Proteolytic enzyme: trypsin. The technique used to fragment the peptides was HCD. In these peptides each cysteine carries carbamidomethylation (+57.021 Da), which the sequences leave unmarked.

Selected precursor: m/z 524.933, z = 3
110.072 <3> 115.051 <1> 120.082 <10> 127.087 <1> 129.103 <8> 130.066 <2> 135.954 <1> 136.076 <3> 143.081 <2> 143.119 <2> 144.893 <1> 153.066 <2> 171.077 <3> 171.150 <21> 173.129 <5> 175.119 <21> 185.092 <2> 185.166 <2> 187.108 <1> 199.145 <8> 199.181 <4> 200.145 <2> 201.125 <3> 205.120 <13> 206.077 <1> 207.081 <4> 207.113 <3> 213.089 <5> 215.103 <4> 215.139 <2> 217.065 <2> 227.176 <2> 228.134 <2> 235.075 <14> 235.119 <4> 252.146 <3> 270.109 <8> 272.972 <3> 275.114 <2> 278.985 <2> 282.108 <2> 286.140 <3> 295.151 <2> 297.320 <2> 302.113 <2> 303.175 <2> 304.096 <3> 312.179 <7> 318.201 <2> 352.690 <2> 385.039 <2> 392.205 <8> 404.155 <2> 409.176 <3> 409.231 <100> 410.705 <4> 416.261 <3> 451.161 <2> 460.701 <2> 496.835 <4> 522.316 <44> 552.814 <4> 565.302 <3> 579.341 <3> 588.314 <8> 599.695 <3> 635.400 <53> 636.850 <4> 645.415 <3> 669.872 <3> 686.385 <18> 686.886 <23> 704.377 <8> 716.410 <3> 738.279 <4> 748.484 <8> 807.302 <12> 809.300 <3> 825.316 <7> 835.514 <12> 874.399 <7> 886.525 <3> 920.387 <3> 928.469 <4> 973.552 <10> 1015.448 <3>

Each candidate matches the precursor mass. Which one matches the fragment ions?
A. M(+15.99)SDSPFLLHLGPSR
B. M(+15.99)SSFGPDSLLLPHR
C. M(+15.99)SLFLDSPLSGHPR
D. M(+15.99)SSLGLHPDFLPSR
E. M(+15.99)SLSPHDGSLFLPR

Option B. Compare the matched b and y ions: 3 for A, 13 for B, 5 for C, 3 for D and 4 for E.

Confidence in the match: 99%
Ion assignments: 110.072 immonium H | 120.082 immonium F | 171.077 b2-CH4SO | 173.129 int(SL-CO) | 175.119 y1 | 185.092 int(PD-CO) | 199.181 int(LL-CO) | 201.125 int(SL) | 205.120 y3++ | 207.081 a2 | 213.089 int(PD) | 217.065 b2-H2O | 227.176 int(LL) | 235.075 b2 | 235.119 int(PH) | 270.109 int(GPD) | 295.151 y2-NH3 | 304.096 b3-H2O | 312.179 y2 | 318.201 y5++ | 392.205 y3-NH3 | 409.231 y3 | 451.161 b4-H2O | 522.316 y4 | 552.814 y10++ | 635.400 y5 | 704.377 y13-H2O++ | 738.279 b7 | 748.484 y6 | 807.302 b8-H2O | 825.316 b8 | 835.514 y7 | 874.399 b9-CH4SO | 920.387 b9-H2O